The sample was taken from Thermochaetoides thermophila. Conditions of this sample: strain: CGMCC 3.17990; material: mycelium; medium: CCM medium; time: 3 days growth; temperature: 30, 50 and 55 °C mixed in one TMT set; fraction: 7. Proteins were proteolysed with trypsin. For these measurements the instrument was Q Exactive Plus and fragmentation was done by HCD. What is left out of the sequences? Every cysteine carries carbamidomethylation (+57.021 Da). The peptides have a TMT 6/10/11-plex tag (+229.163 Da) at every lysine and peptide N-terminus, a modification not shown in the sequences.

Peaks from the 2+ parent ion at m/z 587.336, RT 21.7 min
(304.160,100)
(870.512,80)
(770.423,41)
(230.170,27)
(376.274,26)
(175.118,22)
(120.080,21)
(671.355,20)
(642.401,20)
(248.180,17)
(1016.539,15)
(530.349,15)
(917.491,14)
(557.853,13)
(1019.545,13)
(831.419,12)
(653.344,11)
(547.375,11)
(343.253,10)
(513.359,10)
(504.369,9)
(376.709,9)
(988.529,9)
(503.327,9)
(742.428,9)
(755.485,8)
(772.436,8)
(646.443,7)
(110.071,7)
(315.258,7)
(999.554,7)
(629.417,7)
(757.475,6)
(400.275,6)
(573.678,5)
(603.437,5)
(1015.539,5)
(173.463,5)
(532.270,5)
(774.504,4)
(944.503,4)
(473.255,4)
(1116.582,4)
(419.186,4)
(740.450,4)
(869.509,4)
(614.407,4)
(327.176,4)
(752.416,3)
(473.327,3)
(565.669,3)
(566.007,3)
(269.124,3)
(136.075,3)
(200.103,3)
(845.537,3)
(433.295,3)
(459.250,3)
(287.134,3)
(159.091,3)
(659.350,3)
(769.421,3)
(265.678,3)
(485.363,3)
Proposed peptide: IGIELDER (99%)
Molecular formula: C48[13C]4H89N12[15N]O17; Theoretical neutral mass: 1172.6604 Da; Bonds covered: 7 of 7; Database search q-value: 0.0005; Taxon: Chaetomium thermophilum; Precursor neutral mass: 1172.657 Da; Residues whose order the peaks leave open: none
Matched peaks:
175.118	y1
304.160	y2
419.186	y3
532.270	y4
831.419	y7
343.253	b1
400.275	b2
513.359	b3
642.401	b4
755.485	b5
870.512	b6
999.554	b7
287.134	y2-NH3
315.258	a1
485.363	a3
614.407	a4
230.170	cleaved tag